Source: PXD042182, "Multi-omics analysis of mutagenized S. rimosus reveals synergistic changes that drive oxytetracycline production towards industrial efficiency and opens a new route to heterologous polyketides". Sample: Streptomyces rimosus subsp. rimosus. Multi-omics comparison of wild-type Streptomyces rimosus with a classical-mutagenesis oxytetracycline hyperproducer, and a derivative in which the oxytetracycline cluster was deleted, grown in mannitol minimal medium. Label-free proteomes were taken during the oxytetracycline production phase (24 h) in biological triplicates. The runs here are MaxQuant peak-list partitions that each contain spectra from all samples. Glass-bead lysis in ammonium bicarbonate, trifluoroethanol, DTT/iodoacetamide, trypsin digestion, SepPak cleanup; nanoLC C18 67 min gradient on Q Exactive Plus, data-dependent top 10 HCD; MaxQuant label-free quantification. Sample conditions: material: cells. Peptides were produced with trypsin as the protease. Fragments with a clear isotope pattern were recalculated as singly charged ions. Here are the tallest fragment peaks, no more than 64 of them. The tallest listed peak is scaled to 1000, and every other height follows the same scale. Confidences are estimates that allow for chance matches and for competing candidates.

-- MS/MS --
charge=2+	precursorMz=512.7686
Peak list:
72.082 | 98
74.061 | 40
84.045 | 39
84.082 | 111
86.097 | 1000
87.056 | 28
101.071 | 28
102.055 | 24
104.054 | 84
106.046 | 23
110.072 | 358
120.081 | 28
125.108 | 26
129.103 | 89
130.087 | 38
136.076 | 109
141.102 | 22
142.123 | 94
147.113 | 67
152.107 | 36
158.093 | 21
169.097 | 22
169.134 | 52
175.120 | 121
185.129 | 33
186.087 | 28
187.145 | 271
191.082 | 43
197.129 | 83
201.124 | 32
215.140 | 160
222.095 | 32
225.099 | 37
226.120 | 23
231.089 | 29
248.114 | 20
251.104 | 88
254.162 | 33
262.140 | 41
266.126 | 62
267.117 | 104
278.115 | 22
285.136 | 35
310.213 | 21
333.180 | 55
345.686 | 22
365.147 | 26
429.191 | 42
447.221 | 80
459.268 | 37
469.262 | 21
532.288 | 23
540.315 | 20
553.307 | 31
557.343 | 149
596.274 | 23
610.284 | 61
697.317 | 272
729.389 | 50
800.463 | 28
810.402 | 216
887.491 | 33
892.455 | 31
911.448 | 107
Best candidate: LTISYNADK (99%)
Mods: none
Calculated mass: 1023.5237 Da
Bond coverage: 8 of 8
Observed mass: 1023.523 Da
Order taken from the database: none
Labelled peaks: 147.113 is y1+; 262.140 is y2+; 333.180 is y3+; 447.221 is y4+; 610.284 is y5+; 697.317 is y6+; 810.402 is y7+; 911.448 is y8+; 215.140 is b2+; 129.103 is y1-H2O+; 130.087 is y1-NH3+; 197.129 is b2-H2O+; 310.213 is b3-H2O+; 187.145 is a2+; 158.093 is int. NA-CO; 186.087 is int. NA; 201.124 is int. IS; 251.104 is int. SY; 278.115 is int. YN; 365.147 is int. SYN; 74.061 is immonium T; 84.082 is immonium K-NH3; 86.097 is immonium L/I; 87.056 is immonium N; 136.076 is immonium Y